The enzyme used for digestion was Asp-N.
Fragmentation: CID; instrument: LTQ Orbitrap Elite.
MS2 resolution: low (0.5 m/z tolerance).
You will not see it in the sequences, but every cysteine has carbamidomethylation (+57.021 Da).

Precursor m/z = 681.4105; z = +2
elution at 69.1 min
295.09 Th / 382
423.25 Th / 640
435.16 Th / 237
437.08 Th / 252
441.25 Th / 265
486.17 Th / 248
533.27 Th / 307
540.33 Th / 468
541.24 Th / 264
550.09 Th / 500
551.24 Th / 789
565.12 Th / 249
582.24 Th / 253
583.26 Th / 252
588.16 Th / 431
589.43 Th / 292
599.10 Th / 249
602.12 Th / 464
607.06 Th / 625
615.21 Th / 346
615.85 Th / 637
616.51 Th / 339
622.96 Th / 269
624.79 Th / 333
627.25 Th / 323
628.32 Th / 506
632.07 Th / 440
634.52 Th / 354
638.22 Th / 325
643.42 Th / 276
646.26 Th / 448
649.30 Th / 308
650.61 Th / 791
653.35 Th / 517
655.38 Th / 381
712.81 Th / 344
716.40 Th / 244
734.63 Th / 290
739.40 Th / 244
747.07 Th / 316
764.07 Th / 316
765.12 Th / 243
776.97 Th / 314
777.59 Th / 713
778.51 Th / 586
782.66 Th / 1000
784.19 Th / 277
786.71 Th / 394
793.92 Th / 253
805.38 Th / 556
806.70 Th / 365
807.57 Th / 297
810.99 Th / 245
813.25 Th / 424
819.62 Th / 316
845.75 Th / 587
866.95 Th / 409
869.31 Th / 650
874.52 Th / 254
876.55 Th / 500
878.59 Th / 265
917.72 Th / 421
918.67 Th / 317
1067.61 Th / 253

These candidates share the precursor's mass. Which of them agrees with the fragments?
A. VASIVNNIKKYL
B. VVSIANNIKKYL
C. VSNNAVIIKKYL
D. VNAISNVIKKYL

VSNNAVIIKKYL, labeled C.

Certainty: very high
Peak identities: [(551.24, "y4"), (777.59, "y6"), (423.25, "y3"), (876.55, "y7"), (632.07, "y11++"), (295.09, "y2"), (533.27, "y4-H2O"), (622.96, "y11-H2O++"), (1067.61, "b10"), (486.17, "b5")]